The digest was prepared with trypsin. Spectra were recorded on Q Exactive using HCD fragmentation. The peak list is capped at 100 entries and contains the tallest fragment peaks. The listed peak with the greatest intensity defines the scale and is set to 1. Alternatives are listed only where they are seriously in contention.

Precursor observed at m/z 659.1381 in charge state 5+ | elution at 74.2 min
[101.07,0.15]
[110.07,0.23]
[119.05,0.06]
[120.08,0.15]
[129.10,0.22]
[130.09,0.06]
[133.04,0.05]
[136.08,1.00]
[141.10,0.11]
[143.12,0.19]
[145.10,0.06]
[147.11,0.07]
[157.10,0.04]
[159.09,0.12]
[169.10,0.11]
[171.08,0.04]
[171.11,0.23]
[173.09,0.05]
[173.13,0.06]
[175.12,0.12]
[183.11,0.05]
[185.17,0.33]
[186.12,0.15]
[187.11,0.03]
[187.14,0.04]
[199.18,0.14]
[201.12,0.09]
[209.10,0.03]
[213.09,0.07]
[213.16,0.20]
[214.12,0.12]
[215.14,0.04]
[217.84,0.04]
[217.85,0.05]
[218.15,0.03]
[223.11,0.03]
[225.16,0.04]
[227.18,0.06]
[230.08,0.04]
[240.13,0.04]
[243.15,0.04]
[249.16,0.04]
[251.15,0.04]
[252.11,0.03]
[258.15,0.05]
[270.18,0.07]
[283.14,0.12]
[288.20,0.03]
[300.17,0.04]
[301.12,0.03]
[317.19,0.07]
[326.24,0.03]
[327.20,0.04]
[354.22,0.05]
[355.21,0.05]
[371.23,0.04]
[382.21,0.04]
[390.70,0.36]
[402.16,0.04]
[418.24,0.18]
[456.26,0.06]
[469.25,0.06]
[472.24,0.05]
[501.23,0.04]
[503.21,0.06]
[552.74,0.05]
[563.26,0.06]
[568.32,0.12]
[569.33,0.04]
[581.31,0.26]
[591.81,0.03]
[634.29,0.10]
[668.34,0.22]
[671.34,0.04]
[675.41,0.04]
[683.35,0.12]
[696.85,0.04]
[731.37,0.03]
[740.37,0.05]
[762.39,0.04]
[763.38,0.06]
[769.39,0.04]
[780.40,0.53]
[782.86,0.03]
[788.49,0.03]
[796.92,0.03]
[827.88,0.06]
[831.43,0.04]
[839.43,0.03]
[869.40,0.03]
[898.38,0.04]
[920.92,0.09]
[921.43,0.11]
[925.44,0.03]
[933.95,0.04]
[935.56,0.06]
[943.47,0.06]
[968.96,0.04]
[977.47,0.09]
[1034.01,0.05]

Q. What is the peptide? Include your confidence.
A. LGVTANDVK(+114.04)NVIIWGNHSSTQYPDVNHAK
P(correct): 99%
Could also be: none

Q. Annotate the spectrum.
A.
101.07 immonium Q
110.07 immonium H
129.10 y1-H2O
130.09 y1-NH3
136.08 immonium Y
143.12 a2
145.10 int TA-CO
147.11 y1
157.10 int GV
159.09 immonium W
171.11 b2
173.09 int TA
186.12 int NV-CO
199.18 int II-CO
201.12 y2-NH3
209.10 int HA
213.09 int PD
214.12 int NV
218.15 y2
227.18 int II
230.08 int ND
240.13 int GVT-H2O
252.11 int NH
258.15 int GVT
270.18 b3
300.17 int IW
301.12 int AND
327.20 int NVI
355.21 y3
371.23 b4
390.70 y7^2+
402.16 int TAND
456.26 int VK(+114.04)N
469.25 y4
472.24 y8^2+
563.26 int PDVNH
568.32 y5
634.29 int PDVNHA
671.34 b7
683.35 y6
762.39 y7-H2O
763.38 y7-NH3
780.40 y7
827.88 y15^2+
920.92 y16^2+
921.43 y16^2+ iso1
943.47 y8
968.96 y17-NH3^2+
977.47 y17^2+
1034.01 y18^2+
Probably co-isolated: LVLYQHWSLHDSLC(+57.02)NTSYTAAR/4 at m/z 659.57, with y1 175.12, b2 213.16, y3 317.19, b3 326.24, y4 418.24, y5 581.31, y6 668.34, y7 769.39